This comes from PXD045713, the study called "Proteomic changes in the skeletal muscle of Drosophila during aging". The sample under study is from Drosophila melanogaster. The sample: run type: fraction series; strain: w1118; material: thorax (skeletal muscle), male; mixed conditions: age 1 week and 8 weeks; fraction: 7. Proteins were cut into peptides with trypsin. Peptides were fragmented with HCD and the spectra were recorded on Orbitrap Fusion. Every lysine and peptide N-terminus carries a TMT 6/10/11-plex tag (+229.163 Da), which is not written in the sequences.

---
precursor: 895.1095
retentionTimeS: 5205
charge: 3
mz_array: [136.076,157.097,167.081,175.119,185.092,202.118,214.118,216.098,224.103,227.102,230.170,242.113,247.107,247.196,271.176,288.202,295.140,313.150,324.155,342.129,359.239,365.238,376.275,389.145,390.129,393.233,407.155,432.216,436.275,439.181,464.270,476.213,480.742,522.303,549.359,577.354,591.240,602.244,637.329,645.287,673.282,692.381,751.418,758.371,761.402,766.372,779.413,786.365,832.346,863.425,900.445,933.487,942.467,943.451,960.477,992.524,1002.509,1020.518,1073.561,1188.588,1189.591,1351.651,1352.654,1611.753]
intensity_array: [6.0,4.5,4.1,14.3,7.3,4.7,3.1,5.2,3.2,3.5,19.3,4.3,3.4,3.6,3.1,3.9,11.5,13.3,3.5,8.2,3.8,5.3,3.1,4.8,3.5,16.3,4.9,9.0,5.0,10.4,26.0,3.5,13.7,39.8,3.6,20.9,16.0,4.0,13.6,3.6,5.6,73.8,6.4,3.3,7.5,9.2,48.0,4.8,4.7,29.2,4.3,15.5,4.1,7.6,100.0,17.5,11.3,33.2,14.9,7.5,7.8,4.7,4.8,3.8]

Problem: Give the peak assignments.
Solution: 136.076 = imm. Y; 157.097 = internal SP-CO; 167.081 = internal SP-H2O; 175.119 = y1+; 185.092 = internal SP; 216.098 = internal SQ; 224.103 = internal SPG-H2O; 227.102 = internal PE; 230.170 = cleaved tag; 242.113 = internal SPG; 271.176 = y2-NH3+; 288.202 = y2+; 295.140 = internal PSQ-H2O; 313.150 = internal PSQ; 324.155 = internal PPE; 342.129 = internal PED; 359.239 = y3+; 365.238 = a1+; 393.233 = b1+; 407.155 = internal QYD; 432.216 = y7++; 436.275 = a2+; 439.181 = internal PPED; 464.270 = b2+; 476.213 = internal PSQY; 480.742 = y8++; 522.303 = y4+; 549.359 = a3+; 577.354 = b3+; 591.240 = internal PSQYD; 602.244 = internal PPEDY; 637.329 = y5+; 673.282 = internal PPEDYA; 692.381 = b4+; 751.418 = a5+; 761.402 = b5-H2O+; 766.372 = y6+; 779.413 = b5+; 863.425 = y7+; 933.487 = b7+; 942.467 = y8-H2O+; 943.451 = y8-NH3+; 960.477 = y8+; 992.524 = a8+; 1002.509 = b8-H2O+; 1020.518 = b8+; 1073.561 = y9+; 1188.588 = y10+; 1189.591 = y10+ isotope; 1351.651 = y11+; 1352.654 = y11+ isotope

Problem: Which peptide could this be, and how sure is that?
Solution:
1) YAIDSPGSPSQYDIPPEDYALR (0.99)

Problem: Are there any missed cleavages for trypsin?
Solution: Zero missed sites.

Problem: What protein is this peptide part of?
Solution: GH23568p (parvin, Q9VWD0), residues 50 to 71.

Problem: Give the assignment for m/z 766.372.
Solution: The ion y6+ accounts for m/z 766.372: the last 6 residues (EDYALR), charge 1+.

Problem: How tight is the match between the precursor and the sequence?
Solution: The m/z should be 895.1078 in theory, so the error is +1.9 ppm.